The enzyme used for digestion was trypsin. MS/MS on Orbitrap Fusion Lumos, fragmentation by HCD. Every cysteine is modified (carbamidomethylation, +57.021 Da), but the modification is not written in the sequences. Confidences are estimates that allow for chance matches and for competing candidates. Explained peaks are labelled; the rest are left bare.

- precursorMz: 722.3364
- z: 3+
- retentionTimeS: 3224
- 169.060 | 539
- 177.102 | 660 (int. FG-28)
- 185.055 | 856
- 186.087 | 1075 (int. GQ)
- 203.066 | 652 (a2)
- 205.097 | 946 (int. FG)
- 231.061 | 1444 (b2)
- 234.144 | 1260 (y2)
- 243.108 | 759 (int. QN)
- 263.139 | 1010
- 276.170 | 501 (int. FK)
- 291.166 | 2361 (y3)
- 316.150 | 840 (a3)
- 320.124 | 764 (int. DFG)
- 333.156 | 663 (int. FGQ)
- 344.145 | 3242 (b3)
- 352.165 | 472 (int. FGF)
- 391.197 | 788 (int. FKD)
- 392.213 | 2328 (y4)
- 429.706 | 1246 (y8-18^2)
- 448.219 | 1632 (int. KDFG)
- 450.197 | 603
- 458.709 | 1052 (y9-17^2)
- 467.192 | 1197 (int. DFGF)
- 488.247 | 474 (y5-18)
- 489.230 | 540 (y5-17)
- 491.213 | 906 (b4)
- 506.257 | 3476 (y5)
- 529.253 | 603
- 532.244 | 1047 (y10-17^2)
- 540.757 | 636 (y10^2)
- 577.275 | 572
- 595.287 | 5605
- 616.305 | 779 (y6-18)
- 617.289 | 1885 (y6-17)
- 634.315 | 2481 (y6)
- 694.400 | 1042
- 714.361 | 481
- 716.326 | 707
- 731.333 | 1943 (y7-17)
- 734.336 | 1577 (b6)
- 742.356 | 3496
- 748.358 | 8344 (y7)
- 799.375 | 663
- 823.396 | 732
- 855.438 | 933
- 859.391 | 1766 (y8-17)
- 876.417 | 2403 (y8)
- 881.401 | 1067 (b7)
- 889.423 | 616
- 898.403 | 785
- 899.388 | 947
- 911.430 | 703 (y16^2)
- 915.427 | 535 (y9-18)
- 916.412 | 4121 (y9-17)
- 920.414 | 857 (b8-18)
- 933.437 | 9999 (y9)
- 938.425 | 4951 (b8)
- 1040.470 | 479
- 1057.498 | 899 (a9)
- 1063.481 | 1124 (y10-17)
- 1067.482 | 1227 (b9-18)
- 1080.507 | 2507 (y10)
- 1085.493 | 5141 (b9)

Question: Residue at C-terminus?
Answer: Lysine, i.e. K.

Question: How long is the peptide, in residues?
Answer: Number of residues: 19.

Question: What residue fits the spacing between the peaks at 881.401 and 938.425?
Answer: Subtraction gives 57.024, which matches the residue mass of glycine (G) (57.021).

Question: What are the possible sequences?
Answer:
#1 DDLFKDFGFFGQNQNTGSK [high]

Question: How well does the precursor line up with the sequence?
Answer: The deviation from the calculated m/z of 722.3360 is +0.6 ppm.

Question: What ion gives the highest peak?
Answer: m/z 933.437, ion y9, the last 9 residues (GQNQNTGSK), charge 1+.